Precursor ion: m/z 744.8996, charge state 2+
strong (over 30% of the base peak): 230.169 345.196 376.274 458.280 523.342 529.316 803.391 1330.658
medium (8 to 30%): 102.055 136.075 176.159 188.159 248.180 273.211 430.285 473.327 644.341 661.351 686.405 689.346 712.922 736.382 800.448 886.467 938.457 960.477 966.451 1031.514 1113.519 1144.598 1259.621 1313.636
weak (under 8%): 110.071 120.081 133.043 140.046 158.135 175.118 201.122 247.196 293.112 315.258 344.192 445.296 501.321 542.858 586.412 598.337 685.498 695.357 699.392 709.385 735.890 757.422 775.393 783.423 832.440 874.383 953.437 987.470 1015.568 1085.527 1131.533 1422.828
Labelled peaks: 376.274 y1 +K(+229.16), 523.342 y2 +F, 686.405 y3 +Y, 800.448 y4 +N, 960.477 y5 +C(+57.02), 1031.514 y6 +A, 1144.598 y7 +L, 345.196 b1 +(+229.16)-D, 458.280 b2 +L, 529.316 b3 +A, 689.346 b4 +C(+57.02), 803.391 b5 +N, 966.451 b6 +Y, 1113.519 b7 +F, 783.423 y4-NH3, 430.285 a2, 501.321 a3, 661.351 a4, 775.393 a5, 938.457 a6, 1085.527 a7, 735.890 parent-H2O 2+, 736.382 parent-NH3 2+, 120.081 immonium F, 133.043 immonium C(cam), 136.075 immonium Y, 230.169 cleaved tag
Candidate peptides:
1. (+229.16)-DLAC(+57.02)NYFK(+229.16) [0.99]
PTMs: a TMT 6/10/11-plex tag on the N-terminus, carbamidomethylation on C4 and a TMT 6/10/11-plex tag on K8 | Theoretical neutral mass: 1487.7848 Da | Matched intensity: 70% | Cleavages seen: 7 of 7 | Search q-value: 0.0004 | Protein: Dipeptidyl-peptidase IV (NEMVEDRAFT_v1g197301, A7RHS0) | Location: 721-728 | Organism: Nematostella vectensis | Neutral mass: 1487.785 Da

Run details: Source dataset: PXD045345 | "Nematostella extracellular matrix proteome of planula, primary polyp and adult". Biological source: Nematostella vectensis. Recorded for this sample: material: decellularized mesoglea (extracellular matrix). Digestion was done with trypsin. Which instrument? Q Exactive.